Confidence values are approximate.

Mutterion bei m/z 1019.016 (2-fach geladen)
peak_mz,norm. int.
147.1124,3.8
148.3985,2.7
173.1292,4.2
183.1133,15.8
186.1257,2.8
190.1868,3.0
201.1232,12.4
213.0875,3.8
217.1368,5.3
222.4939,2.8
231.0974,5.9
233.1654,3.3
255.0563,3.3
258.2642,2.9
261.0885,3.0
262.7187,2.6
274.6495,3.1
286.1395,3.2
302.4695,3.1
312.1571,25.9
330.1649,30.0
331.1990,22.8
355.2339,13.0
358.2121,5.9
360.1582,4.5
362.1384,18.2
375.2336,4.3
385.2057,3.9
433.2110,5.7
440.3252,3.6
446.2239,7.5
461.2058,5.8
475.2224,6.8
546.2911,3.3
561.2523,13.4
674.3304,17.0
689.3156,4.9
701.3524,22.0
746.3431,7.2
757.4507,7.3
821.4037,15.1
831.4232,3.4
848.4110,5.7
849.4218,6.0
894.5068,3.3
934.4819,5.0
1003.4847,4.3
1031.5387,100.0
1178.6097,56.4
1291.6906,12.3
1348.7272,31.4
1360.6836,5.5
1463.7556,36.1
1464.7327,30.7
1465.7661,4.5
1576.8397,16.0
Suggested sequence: VTEMLN(deam)GLFPLFLDDPSK - firm, 99%
Modified residues: deamidation on N6 | Monoisotopic mass: 2036.0176 Da | Share of listed intensity explained: 80% | Bond coverage: 15 of 17 | Protein: Deoxyguanosinetriphosphate triphosphohydrolase-like protein (Pden_0927, A1B0J4) | Measured neutral mass: 2036.017 Da | Residues the ladder does not order: V1-T2, P16-S17
Matched peaks:
147.1124  y1
331.1990  y3
446.2239  y4
561.2523  y5
674.3304  y6
821.4037  y7
934.4819  y8
1031.5387  y9
1178.6097  y10
1291.6906  y11
1348.7272  y12
1463.7556  y13
1576.8397  y14
201.1232  b2
330.1649  b3
461.2058  b4
689.3156  b6
746.3431  b7
183.1133  b2-H2O
312.1571  b3-H2O
173.1292  a2
433.2110  a4
213.0875  internal DP
231.0974  internal TE
261.0885  internal EM
286.1395  internal LN(deam)G
358.2121  internal LFP
360.1582  internal MLN(deam)
362.1384  internal TEM
475.2224  internal TEML
701.3524  internal PLFLDD

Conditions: Sample organism: Paracoccus denitrificans SD1. Conditions of this sample: material: cells. The enzyme used for digestion was trypsin. Acquisition details: instrument Orbitrap Exploris 480, fragmentation HCD.